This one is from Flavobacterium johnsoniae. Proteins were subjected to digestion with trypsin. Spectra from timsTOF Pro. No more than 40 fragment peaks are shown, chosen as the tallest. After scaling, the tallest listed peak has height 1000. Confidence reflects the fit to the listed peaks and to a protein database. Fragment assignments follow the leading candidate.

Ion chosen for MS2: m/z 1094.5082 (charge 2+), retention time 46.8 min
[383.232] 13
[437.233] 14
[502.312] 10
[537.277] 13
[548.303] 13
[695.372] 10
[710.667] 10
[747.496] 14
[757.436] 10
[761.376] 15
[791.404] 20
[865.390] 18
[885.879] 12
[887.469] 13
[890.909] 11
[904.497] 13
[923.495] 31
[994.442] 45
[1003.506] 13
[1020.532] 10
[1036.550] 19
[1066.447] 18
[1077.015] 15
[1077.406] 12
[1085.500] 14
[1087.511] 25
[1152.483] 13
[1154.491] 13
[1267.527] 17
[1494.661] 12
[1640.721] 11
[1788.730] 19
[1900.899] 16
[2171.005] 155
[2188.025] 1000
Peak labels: 2188.025 -> prec; 994.442 -> y17 2+; 791.404 -> b7-H2O; 1036.550 -> b9; 1900.899 -> y16; 1085.500 -> prec-H2O 2+; 904.497 -> b8-H2O; 383.232 -> b4-H2O; 1152.483 -> y10; 548.303 -> b5; 885.879 -> y15-NH3 2+; 1640.721 -> y14; 695.372 -> b6
Ranked matches:
1) LSSIFFNLNSAETNDEMQK (confidence 90%)
Elemental formula: C94H146N24O34S
Calculated monoisotopic mass: 2187.0154 Da
Backbone bonds with an ion: 5 of 18
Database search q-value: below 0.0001
Order not fixed by the main ion series: L1-S2, I4-F5, N7-N9, S10-K19